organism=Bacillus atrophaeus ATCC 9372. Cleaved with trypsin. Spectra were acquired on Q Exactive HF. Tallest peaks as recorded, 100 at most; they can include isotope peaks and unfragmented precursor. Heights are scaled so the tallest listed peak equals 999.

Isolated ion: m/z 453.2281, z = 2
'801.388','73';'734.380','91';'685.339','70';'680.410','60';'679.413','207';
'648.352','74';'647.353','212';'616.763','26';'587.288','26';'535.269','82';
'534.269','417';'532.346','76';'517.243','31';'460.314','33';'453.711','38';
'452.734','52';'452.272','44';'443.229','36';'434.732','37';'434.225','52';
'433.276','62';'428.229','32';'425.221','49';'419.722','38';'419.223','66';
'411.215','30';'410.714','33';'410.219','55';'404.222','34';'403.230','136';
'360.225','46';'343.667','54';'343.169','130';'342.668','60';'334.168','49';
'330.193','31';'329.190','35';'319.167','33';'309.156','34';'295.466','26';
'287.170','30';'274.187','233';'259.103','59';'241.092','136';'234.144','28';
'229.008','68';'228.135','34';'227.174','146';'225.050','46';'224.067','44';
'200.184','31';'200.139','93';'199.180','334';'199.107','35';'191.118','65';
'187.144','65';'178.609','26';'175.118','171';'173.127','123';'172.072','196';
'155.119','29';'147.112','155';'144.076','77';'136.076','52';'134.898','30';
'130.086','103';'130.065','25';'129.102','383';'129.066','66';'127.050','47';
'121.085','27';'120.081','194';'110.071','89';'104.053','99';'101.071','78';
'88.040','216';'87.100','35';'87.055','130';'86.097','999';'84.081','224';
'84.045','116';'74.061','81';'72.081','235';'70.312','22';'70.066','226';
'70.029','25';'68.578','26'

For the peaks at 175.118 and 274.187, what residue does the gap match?
Observed difference: 99.069. Matching residue: valine (V). Residue mass: 99.068.

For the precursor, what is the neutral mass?
904.442 Da; that is (m/z − 1.00728) times 2.

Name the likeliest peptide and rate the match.
  NGSIMEVR [confident, 99%]

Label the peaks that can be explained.
72.081	V immonium
84.045	E-H2O immonium
86.097	L/I immonium
87.055	a1
87.100	L/I immonium 13C
104.053	M immonium
144.076	a2
172.072	b2
175.118	y1
241.092	b3-H2O
259.103	b3
274.187	y2
403.230	y3
517.243	y4-NH3
534.269	y4
535.269	y4 13C
647.353	y5
648.352	y5 13C
734.380	y6